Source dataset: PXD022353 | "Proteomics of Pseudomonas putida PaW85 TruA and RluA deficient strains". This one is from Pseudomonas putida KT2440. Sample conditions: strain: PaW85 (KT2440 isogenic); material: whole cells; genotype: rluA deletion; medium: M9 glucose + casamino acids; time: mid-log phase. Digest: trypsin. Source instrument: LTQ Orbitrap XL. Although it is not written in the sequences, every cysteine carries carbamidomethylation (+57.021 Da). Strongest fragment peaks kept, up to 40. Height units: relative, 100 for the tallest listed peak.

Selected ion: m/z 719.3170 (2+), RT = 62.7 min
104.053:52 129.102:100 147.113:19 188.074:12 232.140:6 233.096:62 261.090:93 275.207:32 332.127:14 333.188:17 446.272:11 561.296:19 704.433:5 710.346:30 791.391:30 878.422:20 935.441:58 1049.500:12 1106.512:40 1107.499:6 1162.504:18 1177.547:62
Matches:
1. MEAGNGSTEDLTGR - secure, 99%
Chemical formula: C55H92N18O25S | Calculated monoisotopic mass: 1436.6202 Da | Error: -0.5 ppm | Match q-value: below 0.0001 | Taxon: Pseudomonas putida | Precursor neutral mass: 1436.619 Da
Annotation: 104.053 (Imm-M), 232.140 (y2), 233.096 (a2), 261.090 (b2), 332.127 (b3), 333.188 (y3), 446.272 (y4), 561.296 (y5), 791.391 (y7), 878.422 (y8), 935.441 (y9), 1106.512 (y11), 1177.547 (y12)